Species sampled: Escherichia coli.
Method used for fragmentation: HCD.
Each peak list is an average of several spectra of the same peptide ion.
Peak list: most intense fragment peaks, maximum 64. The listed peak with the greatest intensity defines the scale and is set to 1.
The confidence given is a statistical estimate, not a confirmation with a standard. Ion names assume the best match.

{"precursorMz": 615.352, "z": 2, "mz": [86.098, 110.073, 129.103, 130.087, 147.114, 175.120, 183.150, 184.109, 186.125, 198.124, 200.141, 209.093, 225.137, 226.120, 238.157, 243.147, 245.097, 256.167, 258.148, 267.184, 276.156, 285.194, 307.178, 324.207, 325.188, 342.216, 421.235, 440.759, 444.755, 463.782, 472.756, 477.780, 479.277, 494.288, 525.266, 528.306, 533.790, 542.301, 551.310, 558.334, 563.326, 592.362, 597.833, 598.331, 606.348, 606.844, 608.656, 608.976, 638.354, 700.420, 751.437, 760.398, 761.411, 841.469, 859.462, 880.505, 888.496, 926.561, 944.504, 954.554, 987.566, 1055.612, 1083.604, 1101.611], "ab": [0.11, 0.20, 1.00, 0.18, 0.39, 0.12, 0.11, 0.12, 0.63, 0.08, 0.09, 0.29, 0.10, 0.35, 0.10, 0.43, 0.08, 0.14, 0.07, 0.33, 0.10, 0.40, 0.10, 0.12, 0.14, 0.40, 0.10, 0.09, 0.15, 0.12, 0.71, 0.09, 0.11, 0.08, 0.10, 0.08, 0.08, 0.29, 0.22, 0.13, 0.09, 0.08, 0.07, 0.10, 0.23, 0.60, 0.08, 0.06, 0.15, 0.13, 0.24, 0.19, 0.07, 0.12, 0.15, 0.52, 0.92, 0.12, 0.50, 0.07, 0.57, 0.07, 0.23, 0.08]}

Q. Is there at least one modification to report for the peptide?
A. Yes. Modification(s): a sodium ion in place of a proton on E9.

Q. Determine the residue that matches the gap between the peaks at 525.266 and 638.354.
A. The residue matching the gap of 113.088 is leucine or isoleucine (L/I), residue mass 113.084.

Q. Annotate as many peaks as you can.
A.
147.114 y_1
525.266 y_4
638.354 y_5
751.437 y_6
888.496 y_7
444.755 y_7(2+)
987.566 y_8
494.288 y_8(2+)
558.334 y_9(2+)
243.147 b_2
342.216 b_3
479.277 b_4
592.362 b_5
1083.604 b_9
542.301 b_9(2+)
129.103 y_1-H2O
130.087 y_1-NH3
225.137 b_2-H2O
226.120 b_2-NH3
324.207 b_3-H2O
325.188 b_3-NH3
533.790 b_9-NH3(2+)
1055.612 a_9
606.348 parent-H2O(2+)
606.844 parent-NH3(2+)
86.098 imm. L/I
110.073 imm. H

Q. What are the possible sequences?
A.
  NKVHIINLEK plus a sodium ion in place of a proton (+21.982 Da), site not determined (confidence 99%)

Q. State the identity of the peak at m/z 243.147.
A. That peak, m/z 243.147, is b_2: the first 2 residues (NK), charge 1+.

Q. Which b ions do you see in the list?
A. b2, b3, b4, b5 and b9.